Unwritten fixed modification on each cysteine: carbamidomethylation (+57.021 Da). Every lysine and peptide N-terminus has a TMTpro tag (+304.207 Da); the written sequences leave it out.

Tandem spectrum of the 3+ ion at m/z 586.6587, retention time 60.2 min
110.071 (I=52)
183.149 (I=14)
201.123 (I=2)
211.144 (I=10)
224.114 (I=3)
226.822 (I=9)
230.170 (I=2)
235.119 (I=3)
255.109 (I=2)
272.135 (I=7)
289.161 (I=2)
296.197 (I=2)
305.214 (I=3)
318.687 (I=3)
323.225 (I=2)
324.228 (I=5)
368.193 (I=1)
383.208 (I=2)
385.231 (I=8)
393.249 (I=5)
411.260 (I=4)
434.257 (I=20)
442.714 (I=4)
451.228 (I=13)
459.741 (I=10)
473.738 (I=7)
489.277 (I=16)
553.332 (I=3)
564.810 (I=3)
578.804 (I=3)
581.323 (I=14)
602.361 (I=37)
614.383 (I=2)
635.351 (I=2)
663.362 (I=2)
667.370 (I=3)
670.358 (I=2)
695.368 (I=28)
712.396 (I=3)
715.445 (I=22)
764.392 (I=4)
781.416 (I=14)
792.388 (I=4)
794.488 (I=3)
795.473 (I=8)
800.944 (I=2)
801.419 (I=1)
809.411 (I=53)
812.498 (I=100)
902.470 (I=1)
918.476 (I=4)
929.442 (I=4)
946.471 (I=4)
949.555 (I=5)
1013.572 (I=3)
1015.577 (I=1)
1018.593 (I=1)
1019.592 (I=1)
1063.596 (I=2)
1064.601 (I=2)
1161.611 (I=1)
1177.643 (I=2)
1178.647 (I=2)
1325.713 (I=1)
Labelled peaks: 289.161 = y2 +NR; 489.277 = y4 +SL; 602.361 = y5 +L; 715.445 = y6 +I; 812.498 = y7 +P; 949.555 = y8 +H; 1063.596 = y9 +N; 1177.643 = y10 +N; 434.257 = b1 +E; 581.323 = b2 +F; 695.368 = b3 +N; 809.411 = b4 +N; 946.471 = b5 +H; 473.738 = b5++; 578.804 = b7++ +PI; 635.351 = b8++ +L; 272.135 = y2-NH3; 794.488 = y7-H2O; 795.473 = y7-NH3; 792.388 = b4-NH3; 929.442 = b5-NH3; 670.358 = b9-NH3++; 553.332 = a2; 667.370 = a3; 781.416 = a4; 918.476 = a5; 183.149 = int. PI-CO; 201.123 = int. LS; 211.144 = int. PI; 235.119 = int. HP; 324.228 = int. PIL; 411.260 = int. PILS; 110.071 = immonium H; 305.214 = cleaved tag; 1064.601 = y9 isotope; 1178.647 = y10 isotope
Match: EFNNHPILSLNR
Est. probability: 99%
Competing matches: none in contention
Chemical formula: C72[13C]7H125N21[15N]2O22; Monoisotopic mass: 1756.9545 Da; Intensity explained: 83%; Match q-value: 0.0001; Protein: HD-GYP domain-containing protein (Bd1762, Q6MM79); Position in protein: 350-361; Residues the ladder does not order: S9-L10, N11-R12

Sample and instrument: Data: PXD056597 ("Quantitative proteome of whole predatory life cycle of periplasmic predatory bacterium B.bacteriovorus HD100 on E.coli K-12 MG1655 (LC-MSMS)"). Derived from Bdellovibrio bacteriovorus HD100. Sample details: strain: HD100 and K-12 MG1655; material: cell pellet; genotype: wild type; medium: Ca/HEPES buffer. Proteolytic enzyme: trypsin. For these measurements the instrument was Orbitrap Fusion Lumos.